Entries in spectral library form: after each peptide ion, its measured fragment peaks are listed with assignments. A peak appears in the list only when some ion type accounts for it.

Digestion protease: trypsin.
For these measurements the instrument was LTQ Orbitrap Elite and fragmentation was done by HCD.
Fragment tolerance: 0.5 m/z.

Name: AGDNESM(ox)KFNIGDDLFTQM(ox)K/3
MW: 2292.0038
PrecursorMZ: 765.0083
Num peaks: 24
244.1 22 b3
276.2 14 y2-H2O
294.1 34 y2
358.2 22 b4
470.2 16 b5-NH3
487.4 26 b5
523.3 49 y4
555.9 79 b10^2+
612.6 37 b11^2+
670.4 71 y5
671.4 29 y5 isotope
721.4 14 b7
756.2 37 b14^2+
783.4 27 y6
898.5 26 y7
899.5 18 y7 isotope
904.2 40 y15^2+
936.7 19 b17^2+
1013.5 28 y8
1025.8 21 y17^2+
1070.6 100 y9
1071.6 69 y9 isotope
1110.5 31 b10
1111.5 32 y19^2+
Certainty: very high

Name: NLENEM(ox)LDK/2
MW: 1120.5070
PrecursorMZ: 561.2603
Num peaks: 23
129.1 14 y1-H2O
147.1 10 y1
200.2 100 a2
211.1 8 b2-NH3
228.1 30 b2
262.1 10 y2
329.1 16 a3
340.3 7 b3-NH3
357.2 13 b3
375.3 6 y3
443.3 5 a4
504.4 14 y8^2+ or y4-H2O
522.3 6 y4
552.3 12 prec-H2O^2+
582.3 12 b5-H2O
651.3 7 y5
748.4 7 y6-NH3
765.4 38 y6
766.3 15 y6 isotope
860.4 20 b7
876.4 13 y7-H2O
894.4 74 y7
895.4 29 y7 isotope
Certainty: very high

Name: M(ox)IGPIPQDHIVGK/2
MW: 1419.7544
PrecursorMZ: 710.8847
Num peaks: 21
147.1 8 y1
186.2 5 y2-H2O
204.2 18 y2
233.2 61 a2
261.2 31 b2
303.3 12 y3
318.2 22 b3
397.3 5 b4-H2O
447.3 27 y8^2+
500.3 10 a5
528.4 14 b5
553.3 15 y5
580.9 14 y11^2+
875.5 6 y8-H2O
893.5 100 y8
894.5 30 y8 isotope
1103.8 10 y10
1104.8 9 y10 isotope
1160.7 33 y11
1161.6 13 y11 isotope
1217.6 5 b11
Certainty: very high